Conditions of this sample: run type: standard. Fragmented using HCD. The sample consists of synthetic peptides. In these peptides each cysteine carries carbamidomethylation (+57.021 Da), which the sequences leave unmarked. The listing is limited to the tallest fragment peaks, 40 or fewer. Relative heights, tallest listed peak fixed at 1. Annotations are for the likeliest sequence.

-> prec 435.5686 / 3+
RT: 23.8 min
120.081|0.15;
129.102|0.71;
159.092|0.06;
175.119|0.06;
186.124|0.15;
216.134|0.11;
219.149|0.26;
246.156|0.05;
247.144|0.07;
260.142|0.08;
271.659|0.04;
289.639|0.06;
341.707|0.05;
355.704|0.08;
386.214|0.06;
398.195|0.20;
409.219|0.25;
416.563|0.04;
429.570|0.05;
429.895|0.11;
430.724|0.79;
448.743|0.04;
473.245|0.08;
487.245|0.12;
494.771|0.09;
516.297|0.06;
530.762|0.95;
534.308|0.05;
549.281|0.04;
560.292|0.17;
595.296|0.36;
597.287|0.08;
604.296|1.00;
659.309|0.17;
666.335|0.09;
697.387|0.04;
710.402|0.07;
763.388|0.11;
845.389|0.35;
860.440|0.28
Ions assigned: y1 +R at 175.119; y2 +A at 246.156; y3 +Y at 409.219; y4 +W at 595.296; y5 +A at 666.335; y6 +P at 763.388; y7 +P at 860.440; y7^2 at 430.724; y8^2 +K at 494.771; y9^2 +M at 560.292; y10^3 +K at 416.563; b2 +GK at 186.124; b5^2 +MKP at 271.659; b7 +PA at 710.402; b7^2 at 355.704; b8^2 +W at 448.743; y4-NH3^2 at 289.639; prec-H2O^3 at 429.570; prec-NH3^3 at 429.895; imm W at 159.092
Peptide: GKMKPPAWYAR
Reliability: 0.99
Modifications: none
Formula: C61H93N17O13S
Share of listed intensity explained: 39%
Bonds covered: 10 of 10
Stretches of unproven order: none
Likely also present: VFSKWGESPNR (3+), giving b2 at 247.144; y3 at 386.214; y4 at 473.245; y6 at 659.309; y7 at 845.389